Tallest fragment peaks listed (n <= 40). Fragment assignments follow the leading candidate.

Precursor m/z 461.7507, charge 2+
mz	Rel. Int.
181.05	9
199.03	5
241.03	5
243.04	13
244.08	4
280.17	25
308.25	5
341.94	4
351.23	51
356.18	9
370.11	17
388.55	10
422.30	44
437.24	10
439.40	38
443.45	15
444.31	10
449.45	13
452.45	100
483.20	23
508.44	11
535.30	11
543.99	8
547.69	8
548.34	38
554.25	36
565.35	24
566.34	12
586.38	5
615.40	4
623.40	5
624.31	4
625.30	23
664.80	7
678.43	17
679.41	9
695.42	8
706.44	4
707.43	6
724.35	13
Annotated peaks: 181.05 y1; 280.17 y2; 351.23 y3; 422.30 y4; 535.30 y5; 241.03 b2-H2O; 370.11 b3-H2O; 483.20 b4-H2O; 554.25 b5-H2O; 625.30 b6-H2O; 724.35 b7-H2O; 452.45 precursor-H2O²⁺
Matches: {"EEELAAVR[Label:13C(6)]": 0.99}
Mods: a heavy SILAC label on R8
Chemical formula: C32[13C]6H65N11O15
Monoisotopic mass: 921.4863 Da
Matched intensity: 54%
Bonds covered: 5 of 7
Neutral mass: 921.487 Da

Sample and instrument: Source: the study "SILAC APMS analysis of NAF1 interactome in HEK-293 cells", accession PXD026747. The sample originates from Homo sapiens. Recorded for this sample: strain: Flp-In T-REx 293; material: cells; time: 3 h induction. Peptides were produced with trypsin as the protease. The mass spectrometer was LTQ Orbitrap Elite. Fragment masses are of low resolution, good to about 0.5 m/z.